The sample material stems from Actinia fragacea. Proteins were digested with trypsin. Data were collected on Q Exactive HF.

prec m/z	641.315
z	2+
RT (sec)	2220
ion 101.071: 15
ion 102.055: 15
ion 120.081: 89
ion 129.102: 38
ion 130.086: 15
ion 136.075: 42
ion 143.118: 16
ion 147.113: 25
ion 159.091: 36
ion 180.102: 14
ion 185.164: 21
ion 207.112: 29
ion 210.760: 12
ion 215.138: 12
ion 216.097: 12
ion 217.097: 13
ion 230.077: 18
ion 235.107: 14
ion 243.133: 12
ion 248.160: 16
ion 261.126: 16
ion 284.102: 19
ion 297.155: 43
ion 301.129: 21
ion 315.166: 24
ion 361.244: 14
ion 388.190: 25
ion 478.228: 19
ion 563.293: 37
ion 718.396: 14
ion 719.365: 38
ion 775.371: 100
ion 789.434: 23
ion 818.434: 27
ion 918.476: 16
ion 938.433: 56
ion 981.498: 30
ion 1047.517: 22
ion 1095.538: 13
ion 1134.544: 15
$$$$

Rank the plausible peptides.
1. FSEEAEEVITK (99%)

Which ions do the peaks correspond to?
Imm-F at 120.08, y1-H2O+ at 129.10, a2+ at 207.11, y1+ at 147.11, y7+ at 789.43, y9+ at 1047.52, y2+ at 248.16, y8+ at 918.48, y1-NH3+ at 130.09, y10+ at 1134.54, Imm-E at 102.06, b2+ at 235.11, y3+ at 361.24, y6+ at 718.40, b2-H2O+ at 217.10

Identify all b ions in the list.
b2.

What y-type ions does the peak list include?
y1, y2, y3, y6, y7, y8, y9 and y10.

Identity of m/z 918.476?
Ion: y8+. m/z: 918.476. Corresponds to the last 8 residues (EAEEVITK), charge 1+.

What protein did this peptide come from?
Proteasome activator complex subunit 3-like (LOC116301822, A0A6P8IJ42, Actinia tenebrosa), residues 13 to 23.